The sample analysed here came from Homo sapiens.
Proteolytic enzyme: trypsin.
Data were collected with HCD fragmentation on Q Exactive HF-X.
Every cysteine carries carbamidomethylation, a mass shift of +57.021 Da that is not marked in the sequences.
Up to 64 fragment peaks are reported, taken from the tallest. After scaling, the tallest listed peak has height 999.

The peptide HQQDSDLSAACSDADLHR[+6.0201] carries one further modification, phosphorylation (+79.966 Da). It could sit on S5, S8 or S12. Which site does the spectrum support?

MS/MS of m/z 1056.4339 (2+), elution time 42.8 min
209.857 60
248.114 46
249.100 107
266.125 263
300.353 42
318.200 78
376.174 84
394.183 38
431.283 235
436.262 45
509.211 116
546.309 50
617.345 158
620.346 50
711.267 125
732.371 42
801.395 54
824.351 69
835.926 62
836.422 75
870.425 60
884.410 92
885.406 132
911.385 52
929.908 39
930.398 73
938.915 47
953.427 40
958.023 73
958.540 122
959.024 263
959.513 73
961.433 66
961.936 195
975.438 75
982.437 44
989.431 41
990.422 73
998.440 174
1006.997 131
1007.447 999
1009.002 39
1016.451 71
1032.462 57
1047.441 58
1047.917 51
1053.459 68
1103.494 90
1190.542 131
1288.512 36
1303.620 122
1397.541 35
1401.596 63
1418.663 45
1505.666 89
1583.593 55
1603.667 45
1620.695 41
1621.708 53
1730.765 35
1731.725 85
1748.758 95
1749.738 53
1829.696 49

The modified residue is S12: HQQDSDLSAACS[+79.9663]DADLHR[+6.0201]. Localization to S12 is in line with b8 at 911.385, b9 at 982.437 and b10 at 1053.459; localization to S8 is not. The ion evidence from b6 at 711.267, b7 at 824.351 and b10 at 1053.459 matches a modified S12 and not a modification on S5.

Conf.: 99%
Fragment assignments:
* 248.114 = b2-H2O
* 249.100 = b2-NH3
* 266.125 = b2
* 318.200 = y2
* 376.174 = b3-H2O
* 394.183 = b3
* 431.283 = y3
* 509.211 = b4
* 546.309 = y4
* 617.345 = y5
* 711.267 = b6
* 732.371 = y6
* 801.395 = y7-H3PO4
* 824.351 = b7
* 911.385 = b8
* 938.915 = y17-H3PO4^2+
* 961.433 = y8-H3PO4
* 982.437 = b9
* 1007.447 = precursor-H3PO4^2+
* 1032.462 = y9-H3PO4
* 1047.441 = precursor-H2O^2+
* 1047.917 = precursor-NH3^2+
* 1053.459 = b10
* 1103.494 = y10-H3PO4
* 1190.542 = y11-H3PO4
* 1288.512 = y11
* 1303.620 = y12-H3PO4
* 1397.541 = b13-H3PO4
* 1401.596 = y12
* 1418.663 = y13-H3PO4
* 1505.666 = y14-H3PO4
* 1583.593 = b15-H3PO4
* 1603.667 = y14
* 1620.695 = y15-H3PO4
* 1621.708 = y15-H3PO4 M+1
* 1748.758 = y16-H3PO4
* 1829.696 = y16-NH3